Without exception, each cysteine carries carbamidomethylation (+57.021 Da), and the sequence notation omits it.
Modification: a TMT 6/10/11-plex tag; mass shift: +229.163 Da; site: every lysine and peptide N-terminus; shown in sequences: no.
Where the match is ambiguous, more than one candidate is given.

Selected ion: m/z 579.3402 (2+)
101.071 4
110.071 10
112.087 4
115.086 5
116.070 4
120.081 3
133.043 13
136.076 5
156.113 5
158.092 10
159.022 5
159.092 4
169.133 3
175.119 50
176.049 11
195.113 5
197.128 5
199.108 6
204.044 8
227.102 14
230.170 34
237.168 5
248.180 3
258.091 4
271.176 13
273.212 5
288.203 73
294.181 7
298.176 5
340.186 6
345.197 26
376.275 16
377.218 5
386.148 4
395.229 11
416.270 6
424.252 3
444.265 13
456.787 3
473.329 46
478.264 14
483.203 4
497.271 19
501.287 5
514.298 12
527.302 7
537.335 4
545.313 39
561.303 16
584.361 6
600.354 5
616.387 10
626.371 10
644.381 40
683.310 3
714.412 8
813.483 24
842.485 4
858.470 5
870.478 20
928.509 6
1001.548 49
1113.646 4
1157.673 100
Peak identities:
175.119	y1+ +R
288.203	y2+ +L
514.298	y4+ +PE
714.412	y6+ +TV
813.483	y7+ +V
345.197	b1+ +D
444.265	b2+ +V
545.313	b3+ +T
644.381	b4+ +V
870.478	b6+ +PE
158.092	y1-NH3+
271.176	y2-NH3+
497.271	y4-NH3+
527.302	b3-H2O+
626.371	b4-H2O+
416.270	a2+
616.387	a4+
842.485	a6+
1157.673	parent+
169.133	int(VP-CO)
197.128	int(VP)
199.108	int(PE-CO)
227.102	int(PE)
298.176	int(TVP)
340.186	int(PEL)
112.087	immonium R-NH3
230.170	intact tag
Top hit: DVTVPELR
ID confidence: almost certain, 98%
Not ruled out: none close
Elemental formula: C48[13C]4H89N12[15N]O16 | Precursor error: +0.3 ppm | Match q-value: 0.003 | Organism: Homo sapiens | Stretches of unproven order: P5-E6

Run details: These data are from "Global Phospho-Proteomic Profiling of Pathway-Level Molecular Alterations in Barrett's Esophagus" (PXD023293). The biological source of the sample is Homo sapiens. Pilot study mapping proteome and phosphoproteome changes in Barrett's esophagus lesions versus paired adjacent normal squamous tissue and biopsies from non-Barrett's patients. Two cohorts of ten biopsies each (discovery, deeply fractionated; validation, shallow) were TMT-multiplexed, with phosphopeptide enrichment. Sample details: material: esophageal biopsy; multiplexed: Barrett's esophagus, paired adjacent normal and non-Barrett's control biopsies. Peptides were produced with trypsin as the protease. Run on Q Exactive HF-X. Multiply charged fragments may be listed at their singly charged m/z, since the data were charge-deconvoluted.